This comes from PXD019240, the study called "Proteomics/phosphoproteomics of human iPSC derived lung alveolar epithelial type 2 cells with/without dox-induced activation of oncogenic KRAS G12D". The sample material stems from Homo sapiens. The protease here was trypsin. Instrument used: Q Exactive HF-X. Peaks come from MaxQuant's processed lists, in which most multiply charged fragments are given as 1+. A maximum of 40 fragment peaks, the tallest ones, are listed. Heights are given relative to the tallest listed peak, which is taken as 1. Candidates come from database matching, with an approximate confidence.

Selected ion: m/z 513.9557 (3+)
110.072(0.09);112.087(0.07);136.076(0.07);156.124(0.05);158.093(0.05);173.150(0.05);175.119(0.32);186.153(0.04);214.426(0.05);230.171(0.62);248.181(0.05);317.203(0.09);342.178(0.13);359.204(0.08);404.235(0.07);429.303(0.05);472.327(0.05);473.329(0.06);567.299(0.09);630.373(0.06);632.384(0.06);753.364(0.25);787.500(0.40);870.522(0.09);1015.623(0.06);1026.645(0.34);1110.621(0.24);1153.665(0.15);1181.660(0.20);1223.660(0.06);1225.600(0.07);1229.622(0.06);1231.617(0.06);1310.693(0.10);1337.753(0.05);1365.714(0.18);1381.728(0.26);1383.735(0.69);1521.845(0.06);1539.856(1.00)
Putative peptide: (tmt)-SSYADK(tmt)APSR [99%]
Mods: a TMT 6/10/11-plex tag on the N-terminus and a TMT 6/10/11-plex tag on K6 | Theoretical neutral mass: 1538.8459 Da | Precursor error: -0.4 ppm | Bond coverage: 7 of 9 | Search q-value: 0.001 | From protein: Structural maintenance of chromosomes protein 5 (SMC5, Q8IY18) | Protein's organism: Homo sapiens | Measured neutral mass: 1538.845 Da | Residues whose order the peaks leave open: A4-D5, P8-S9
Explained peaks:
110.072(0.09) (?);112.087(0.07) (R-NH3 immonium);136.076(0.07) (Y immonium);156.124(0.05) (?);158.093(0.05) (y1-NH3);173.150(0.05) (?);175.119(0.32) (y1);186.153(0.04) (?);214.426(0.05) (?);230.171(0.62) (intact tag);248.181(0.05) (?);317.203(0.09) (b1);342.178(0.13) (y3-NH3);359.204(0.08) (y3);404.235(0.07) (b2);429.303(0.05) (?);472.327(0.05) (?);473.329(0.06) (?);567.299(0.09) (b3);630.373(0.06) (?);632.384(0.06) (?);753.364(0.25) (b5);787.500(0.40) (y5);870.522(0.09) (?);1015.623(0.06) (?);1026.645(0.34) (?);1110.621(0.24) (b6);1153.665(0.15) (a7);1181.660(0.20) (b7);1223.660(0.06) (y9);1225.600(0.07) (?);1229.622(0.06) (?);1231.617(0.06) (?);1310.693(0.10) (?);1337.753(0.05) (?);1365.714(0.18) (?);1381.728(0.26) (?);1383.735(0.69) (?);1521.845(0.06) (?);1539.856(1.00) (precursor)